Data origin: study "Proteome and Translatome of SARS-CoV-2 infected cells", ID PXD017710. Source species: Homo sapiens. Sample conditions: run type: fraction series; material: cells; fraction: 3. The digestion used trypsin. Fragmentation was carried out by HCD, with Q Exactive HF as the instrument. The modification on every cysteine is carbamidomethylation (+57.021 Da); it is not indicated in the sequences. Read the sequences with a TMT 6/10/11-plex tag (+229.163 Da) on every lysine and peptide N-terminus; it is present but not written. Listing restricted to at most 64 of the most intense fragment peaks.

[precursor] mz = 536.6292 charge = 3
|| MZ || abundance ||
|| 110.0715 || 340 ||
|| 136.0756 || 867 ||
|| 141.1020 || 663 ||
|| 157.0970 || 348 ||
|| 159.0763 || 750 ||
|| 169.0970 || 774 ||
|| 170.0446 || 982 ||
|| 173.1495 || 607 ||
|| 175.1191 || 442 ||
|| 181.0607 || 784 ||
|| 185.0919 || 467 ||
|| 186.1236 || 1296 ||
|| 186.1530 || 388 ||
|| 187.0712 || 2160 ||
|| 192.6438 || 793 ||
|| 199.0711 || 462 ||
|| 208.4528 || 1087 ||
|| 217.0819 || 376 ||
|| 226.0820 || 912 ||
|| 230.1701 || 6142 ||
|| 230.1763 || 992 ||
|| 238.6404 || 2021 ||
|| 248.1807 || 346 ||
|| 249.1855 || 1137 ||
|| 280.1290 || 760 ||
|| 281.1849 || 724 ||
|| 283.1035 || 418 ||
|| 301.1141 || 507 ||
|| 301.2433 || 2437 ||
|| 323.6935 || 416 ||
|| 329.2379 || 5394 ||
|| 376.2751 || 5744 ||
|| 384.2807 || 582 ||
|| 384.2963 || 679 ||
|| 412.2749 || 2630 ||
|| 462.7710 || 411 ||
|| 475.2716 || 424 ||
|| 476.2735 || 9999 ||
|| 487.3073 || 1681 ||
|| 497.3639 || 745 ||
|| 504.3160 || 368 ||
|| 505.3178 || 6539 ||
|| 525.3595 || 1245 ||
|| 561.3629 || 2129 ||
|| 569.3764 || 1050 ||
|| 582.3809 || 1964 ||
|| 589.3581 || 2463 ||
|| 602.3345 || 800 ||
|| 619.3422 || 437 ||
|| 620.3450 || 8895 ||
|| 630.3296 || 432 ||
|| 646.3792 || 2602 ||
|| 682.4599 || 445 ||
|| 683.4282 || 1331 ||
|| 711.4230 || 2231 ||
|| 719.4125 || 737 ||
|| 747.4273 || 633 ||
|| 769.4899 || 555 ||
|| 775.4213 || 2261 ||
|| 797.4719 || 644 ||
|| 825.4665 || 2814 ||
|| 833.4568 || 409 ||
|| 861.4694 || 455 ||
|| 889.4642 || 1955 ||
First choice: VM[Oxidation]IGENVDEK [0.99]
Monoisotopic mass: 1606.8642 Da
Precursor error: +1.0 ppm
Bond coverage: 9 of 9
Protein: Carbamoyl-phosphate synthase [ammonia], mitochondrial (CPS1, P31327)
Residues whose order the peaks leave open: none
Peak identities:
159.0763	GE-CO internal
187.0712	GE internal
230.1701	cleaved tag
283.1035	GEN-H2O internal
301.1141	GEN internal
301.2433	a1
329.2379	b1
376.2751	y1
412.2749	b2-CH4SO
476.2735	b2
487.3073	y2-H2O
505.3178	y2
525.3595	b3-CH4SO
561.3629	a3
582.3809	b4-CH4SO
589.3581	b3
602.3345	y3-H2O
620.3450	y3
646.3792	b4
711.4230	b5-CH4SO
719.4125	y4
747.4273	a5
775.4213	b5
825.4665	b6-CH4SO
833.4568	y5
861.4694	a6
889.4642	b6